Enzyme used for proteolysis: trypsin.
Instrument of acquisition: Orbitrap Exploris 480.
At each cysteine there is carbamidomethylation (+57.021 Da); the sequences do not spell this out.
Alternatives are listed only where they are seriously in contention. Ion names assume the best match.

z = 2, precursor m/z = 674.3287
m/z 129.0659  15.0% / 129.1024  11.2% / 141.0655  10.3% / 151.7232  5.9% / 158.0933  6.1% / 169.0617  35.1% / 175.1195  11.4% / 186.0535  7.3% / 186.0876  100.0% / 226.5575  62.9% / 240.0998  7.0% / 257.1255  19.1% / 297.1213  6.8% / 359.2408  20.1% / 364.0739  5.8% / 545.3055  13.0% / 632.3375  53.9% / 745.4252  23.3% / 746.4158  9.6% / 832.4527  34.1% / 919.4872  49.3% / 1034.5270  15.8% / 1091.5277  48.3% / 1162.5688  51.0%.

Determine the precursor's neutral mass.
Multiplying (m/z − 1.00728) by 2 gives a neutral mass of 1346.643 Da.

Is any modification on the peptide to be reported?
No modification to report.

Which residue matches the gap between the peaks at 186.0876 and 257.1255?
The match is alanine (A): gap 71.0379, residue mass 71.0371.

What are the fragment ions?
175.1195 → y1+ +R
359.2408 → y3+ +AI
545.3055 → y5+ +AD
632.3375 → y6+ +S
745.4252 → y7+ +I
832.4527 → y8+ +S
919.4872 → y9+ +S
1091.5277 → y11+ +GD
1162.5688 → y12+ +A
186.0876 → b2+ +GQ
257.1255 → b3+ +A
169.0617 → b2-NH3+
240.0998 → b3-NH3+
297.1213 → b4-NH3+
158.0933 → a2+
129.0659 → int. AG

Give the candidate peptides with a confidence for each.
GQAGDSSISADAIR
Probability correct: 99%

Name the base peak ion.
The peak at m/z 186.0876 is the ion b2+, which here means the first 2 residues (GQ), charge 1+.

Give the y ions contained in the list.
y1, y3, y5, y6, y7, y8, y9, y11 and y12.

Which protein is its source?
Iron-sulfur cluster biogenesis chaperone, mitochondrial (FOMPIDRAFT_1044710, S8G810, Fomitopsis schrenkii), residues 611 to 624.

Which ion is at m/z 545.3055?
The m/z 545.3055 peak is y5+, meaning the last 5 residues (ADAIR), charge 1+.